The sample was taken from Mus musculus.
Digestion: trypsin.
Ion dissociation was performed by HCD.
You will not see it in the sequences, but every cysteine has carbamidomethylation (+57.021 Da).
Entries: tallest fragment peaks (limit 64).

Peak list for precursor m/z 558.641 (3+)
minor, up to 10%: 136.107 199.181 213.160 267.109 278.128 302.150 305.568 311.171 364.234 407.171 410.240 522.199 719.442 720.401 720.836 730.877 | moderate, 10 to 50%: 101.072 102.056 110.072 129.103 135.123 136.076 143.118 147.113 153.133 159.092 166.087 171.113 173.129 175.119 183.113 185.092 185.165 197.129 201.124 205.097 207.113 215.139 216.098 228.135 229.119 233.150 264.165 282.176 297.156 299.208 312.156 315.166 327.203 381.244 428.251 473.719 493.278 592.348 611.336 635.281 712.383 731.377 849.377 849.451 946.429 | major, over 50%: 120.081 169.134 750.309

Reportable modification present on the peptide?
Yes, it has a heavy SILAC label on K14.

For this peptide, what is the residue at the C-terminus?
Lysine, i.e. K.

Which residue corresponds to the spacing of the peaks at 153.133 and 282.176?
The residue mass of glutamate (E) is 129.043, which matches the gap of 129.043.

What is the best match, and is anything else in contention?
#1 LLHEVQELTTEVEK[Label:13C(6)] - high

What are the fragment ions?
153.133 is y1 +K[Label:13C(6)], 282.176 is y2 +E, 381.244 is y3 +V, 611.336 is y5 +TE, 712.383 is y6 +T, 364.234 is b3 +LLH, 493.278 is b4 +E, 592.348 is b5 +V, 720.401 is b6 +Q, 849.451 is b7 +E, 135.123 is y1-H2O, 136.107 is y1-NH3, 264.165 is y2-H2O, 199.181 is a2, 101.072 is immonium Q, 102.056 is immonium E, 110.072 is immonium H